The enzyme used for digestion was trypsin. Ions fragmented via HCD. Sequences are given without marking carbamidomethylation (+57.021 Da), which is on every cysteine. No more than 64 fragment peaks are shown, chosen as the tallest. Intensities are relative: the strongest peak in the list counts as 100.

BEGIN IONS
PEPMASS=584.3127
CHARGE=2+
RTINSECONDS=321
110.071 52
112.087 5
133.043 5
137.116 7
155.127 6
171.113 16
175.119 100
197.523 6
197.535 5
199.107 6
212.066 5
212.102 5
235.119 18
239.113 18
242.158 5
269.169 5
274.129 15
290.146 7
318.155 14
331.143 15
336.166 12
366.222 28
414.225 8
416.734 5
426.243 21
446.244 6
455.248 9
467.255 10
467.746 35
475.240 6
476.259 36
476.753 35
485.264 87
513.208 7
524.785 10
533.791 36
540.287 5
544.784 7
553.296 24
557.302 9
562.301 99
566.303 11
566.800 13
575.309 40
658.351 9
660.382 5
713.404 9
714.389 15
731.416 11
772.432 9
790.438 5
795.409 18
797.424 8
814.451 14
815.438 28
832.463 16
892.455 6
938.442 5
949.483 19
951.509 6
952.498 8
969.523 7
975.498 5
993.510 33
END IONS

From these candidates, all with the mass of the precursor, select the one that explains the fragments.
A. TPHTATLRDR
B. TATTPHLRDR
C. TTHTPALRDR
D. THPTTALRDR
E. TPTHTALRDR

Choice A, TPHTATLRDR. Matched fragment ions of the b and y series: 13 for A, 5 for B, 5 for C, 10 for D and 9 for E.

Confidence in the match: 0.99
Annotated peaks:
* 110.071 = imm H
* 112.087 = imm R-NH3
* 171.113 = a2
* 175.119 = y1
* 199.107 = b2
* 235.119 = internal PH
* 239.113 = internal HT
* 290.146 = y2
* 318.155 = b3-H2O
* 336.166 = b3
* 416.734 = y7^2+
* 446.244 = y3
* 476.259 = y8-H2O^2+
* 476.753 = y8-NH3^2+
* 485.264 = y8^2+
* 524.785 = y9-H2O^2+
* 533.791 = y9^2+
* 575.309 = parent-H2O^2+
* 660.382 = y5
* 713.404 = y6-H2O
* 714.389 = y6-NH3
* 731.416 = y6
* 814.451 = y7-H2O
* 815.438 = y7-NH3
* 832.463 = y7
* 951.509 = y8-H2O
* 952.498 = y8-NH3
* 969.523 = y8
* 975.498 = b9-H2O
* 993.510 = b9